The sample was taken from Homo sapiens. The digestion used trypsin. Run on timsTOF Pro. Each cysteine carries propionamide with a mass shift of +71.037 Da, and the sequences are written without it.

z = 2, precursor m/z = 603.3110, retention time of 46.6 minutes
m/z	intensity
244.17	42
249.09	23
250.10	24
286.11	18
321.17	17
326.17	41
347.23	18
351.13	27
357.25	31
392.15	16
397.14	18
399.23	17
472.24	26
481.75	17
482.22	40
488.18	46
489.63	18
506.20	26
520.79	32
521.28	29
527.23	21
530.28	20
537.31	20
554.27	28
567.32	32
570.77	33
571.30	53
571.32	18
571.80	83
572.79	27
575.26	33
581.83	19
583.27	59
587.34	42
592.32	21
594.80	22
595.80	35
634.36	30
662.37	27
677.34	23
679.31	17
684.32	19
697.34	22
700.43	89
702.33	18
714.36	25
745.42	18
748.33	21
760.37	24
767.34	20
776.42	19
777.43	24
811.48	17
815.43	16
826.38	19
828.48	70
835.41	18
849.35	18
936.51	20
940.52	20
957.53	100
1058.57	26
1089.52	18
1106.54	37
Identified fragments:
y2 244.17
y3 357.25
y5 587.34
y6 700.43
y7 828.48
y8 957.53
y9 1058.57
b2 249.09
b4 506.20
b6 748.33
b7 849.35
y9-18(2+) 520.79
y9-17(2+) 521.28
b4-18 488.18
b6-64 684.32
precursor-17(2+) 594.80
Best match: M[Oxidation]TEQLETIPK [99%]
PTMs: oxidation on M1; Elemental formula: C51H88N12O19S; Mass error: +5.4 ppm; Explained intensity: 34%; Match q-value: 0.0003; Source protein: Microtubule-associated protein 2 (MAP2, P11137)